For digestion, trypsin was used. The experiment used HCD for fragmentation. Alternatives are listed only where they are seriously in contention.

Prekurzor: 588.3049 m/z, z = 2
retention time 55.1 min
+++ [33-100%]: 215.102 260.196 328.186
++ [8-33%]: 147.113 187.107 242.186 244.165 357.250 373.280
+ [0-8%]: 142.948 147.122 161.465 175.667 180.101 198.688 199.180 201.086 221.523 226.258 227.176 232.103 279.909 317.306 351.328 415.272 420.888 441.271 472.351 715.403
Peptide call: EAIM(ox)QTEPLK
How sure: high, 95%
Modified residues: oxidation on M4
Bonds covered: 5 of 9
Observed mass: 1174.595 Da
Residues the ladder does not order: E1-A2, I3-M4, Q5-E7
Interpreted peaks:
147.113 y1
201.086 b2
242.186 y2-H2O
260.196 y2
357.250 y3
715.403 y6